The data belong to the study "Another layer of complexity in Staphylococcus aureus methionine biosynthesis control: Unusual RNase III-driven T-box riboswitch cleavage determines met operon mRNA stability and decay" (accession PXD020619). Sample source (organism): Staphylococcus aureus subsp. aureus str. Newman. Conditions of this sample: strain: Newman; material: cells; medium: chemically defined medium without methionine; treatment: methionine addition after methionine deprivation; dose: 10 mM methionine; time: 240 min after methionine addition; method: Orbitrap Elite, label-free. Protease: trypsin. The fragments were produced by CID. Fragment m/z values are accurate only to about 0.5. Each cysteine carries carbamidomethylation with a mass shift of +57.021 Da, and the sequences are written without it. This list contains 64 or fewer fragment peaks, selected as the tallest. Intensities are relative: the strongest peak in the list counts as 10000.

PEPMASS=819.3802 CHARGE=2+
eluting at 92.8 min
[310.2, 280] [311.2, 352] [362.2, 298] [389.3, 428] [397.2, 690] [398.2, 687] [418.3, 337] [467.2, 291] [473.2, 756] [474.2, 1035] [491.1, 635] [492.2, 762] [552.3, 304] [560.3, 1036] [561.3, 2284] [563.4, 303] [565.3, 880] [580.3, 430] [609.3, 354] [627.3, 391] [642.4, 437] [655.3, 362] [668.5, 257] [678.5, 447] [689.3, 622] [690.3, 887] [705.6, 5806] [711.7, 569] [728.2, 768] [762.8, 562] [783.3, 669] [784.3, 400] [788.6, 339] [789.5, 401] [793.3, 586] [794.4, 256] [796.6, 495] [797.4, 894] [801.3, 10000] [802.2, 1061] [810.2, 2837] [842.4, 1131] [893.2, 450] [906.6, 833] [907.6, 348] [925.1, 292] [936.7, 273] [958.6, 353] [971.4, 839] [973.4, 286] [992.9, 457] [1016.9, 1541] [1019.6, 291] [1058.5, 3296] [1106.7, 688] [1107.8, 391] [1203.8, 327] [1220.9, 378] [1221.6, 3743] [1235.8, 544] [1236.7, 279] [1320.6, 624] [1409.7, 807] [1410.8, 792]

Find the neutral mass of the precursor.
The neutral mass is 1636.746 Da, from (m/z − 1.00728) × 2.

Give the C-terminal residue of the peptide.
The residue is arginine (R).

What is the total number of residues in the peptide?
13 residues.

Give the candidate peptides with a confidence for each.
IGFVYSENYFNER, probability 0.99

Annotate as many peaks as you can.
418.3 [y3 +NER], 565.3 [y4 +F], 728.2 [y5 +Y], 842.4 [y6 +N], 971.4 [y7 +E], 1058.5 [y8 +S], 1221.6 [y9 +Y], 1320.6 [y10 +V], 762.8 [y12++ +GF], 580.3 [b5], 389.3 [a4], 552.3 [a5], 810.2 [prec-H2O++]

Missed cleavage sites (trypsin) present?
No site was missed.

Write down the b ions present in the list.
b5.